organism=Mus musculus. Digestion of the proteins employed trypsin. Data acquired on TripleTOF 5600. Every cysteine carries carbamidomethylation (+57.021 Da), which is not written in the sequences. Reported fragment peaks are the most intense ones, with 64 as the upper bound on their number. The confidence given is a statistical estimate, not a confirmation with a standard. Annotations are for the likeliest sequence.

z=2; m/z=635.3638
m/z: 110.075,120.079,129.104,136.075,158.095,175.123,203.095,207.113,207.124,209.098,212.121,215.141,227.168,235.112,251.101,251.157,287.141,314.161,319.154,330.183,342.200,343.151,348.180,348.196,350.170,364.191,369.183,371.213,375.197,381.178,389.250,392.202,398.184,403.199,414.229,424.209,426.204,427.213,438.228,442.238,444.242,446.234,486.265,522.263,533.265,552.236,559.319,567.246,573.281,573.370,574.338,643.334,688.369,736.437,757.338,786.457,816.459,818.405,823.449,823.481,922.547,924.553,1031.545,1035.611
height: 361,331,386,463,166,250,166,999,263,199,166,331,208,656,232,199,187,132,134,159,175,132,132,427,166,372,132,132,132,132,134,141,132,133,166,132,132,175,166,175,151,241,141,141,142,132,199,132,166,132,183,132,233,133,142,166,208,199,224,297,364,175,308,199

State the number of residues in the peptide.
It contains 11 residues.

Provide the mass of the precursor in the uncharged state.
Result 1268.713 Da; calc: (m/z − 1.00728) × 2.

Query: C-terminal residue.
That is lysine (K).

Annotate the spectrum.
207.113 a(2) | 235.112 b(2) | 136.075 immonium Y | 348.196 b(3) | 129.104 y(1)-H2O | 364.191 SYI internal | 922.547 y(8) | 120.079 immonium F | 823.481 y(7) | 1035.611 y(9) | 330.183 b(3)-H2O | 389.250 y(3) | 736.437 y(6) | 573.370 y(5)

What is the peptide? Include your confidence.
- SFLVSYIANKK 99%

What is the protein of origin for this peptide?
Glutamine--tRNA ligase (Qars1, Q8BML9), residues 70 to 80.